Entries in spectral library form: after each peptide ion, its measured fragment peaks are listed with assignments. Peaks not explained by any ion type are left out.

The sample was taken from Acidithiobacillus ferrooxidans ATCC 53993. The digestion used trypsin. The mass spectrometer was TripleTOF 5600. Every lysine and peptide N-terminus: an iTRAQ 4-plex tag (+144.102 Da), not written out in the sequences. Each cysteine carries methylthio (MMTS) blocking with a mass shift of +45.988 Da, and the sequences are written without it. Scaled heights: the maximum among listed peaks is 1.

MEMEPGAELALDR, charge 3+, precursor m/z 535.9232
	158.09 0.056 "y1-NH3"
	175.12 0.261 "y1"
	226.12 0.057 "PGA internal"
	248.15 0.135 "a1"
	273.12 0.221 "y2-NH3"
	276.15 0.199 "b1"
	290.15 0.089 "y2"
	314.17 0.081 "AEL internal"
	377.20 0.107 "a2"
	386.20 0.115 "y3-NH3"
	403.23 0.270 "y3"
	405.19 0.568 "b2"
	457.24 0.082 "y4-NH3"
	474.27 0.563 "y4"
	508.23 0.175 "a3"
	587.35 0.517 "y5"
	637.28 0.181 "a4"
	665.27 1.000 "b4"
	698.38 0.129 "y6-H2O"
	716.39 0.274 "y6"
	762.33 0.056 "b5"
	787.43 0.122 "y7"
	801.34 0.068 "b6-H2O"
	819.35 0.218 "b6"
	826.44 0.060 "y8-H2O"
	844.44 0.279 "y8"
	941.51 0.092 "y9"
	1019.43 0.069 "b8"
Confidence: 99%

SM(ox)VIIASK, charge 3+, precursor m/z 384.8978
	145.11 0.171 "intact tag"
	232.14 0.066 "b1"
	291.22 1.000 "y1"
	378.25 0.109 "y2"
	379.18 0.194 "b2"
	449.28 0.137 "y3"
	450.26 0.120 "a3"
	478.25 0.159 "b3"
	562.37 0.085 "y4"
	591.33 0.056 "b4"
Confidence: 99%

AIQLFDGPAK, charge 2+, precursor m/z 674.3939
	120.08 0.130 "Imm-F"
	188.15 0.190 "a1"
	216.15 0.404 "b1"
	291.21 0.359 "y1"
	301.23 0.186 "a2"
	329.23 0.284 "b2"
	362.25 0.118 "y2"
	429.30 0.117 "a3"
	457.29 0.634 "b3"
	459.30 0.355 "y3"
	516.33 1.000 "y4"
	570.38 0.332 "b4"
	631.35 0.283 "y5"
	778.41 0.433 "y6"
	832.46 0.313 "b6"
	891.49 0.222 "y7"
	1002.54 0.172 "y8-NH3"
	1019.56 0.198 "y8"
	1132.63 0.119 "y9"
Confidence: 99%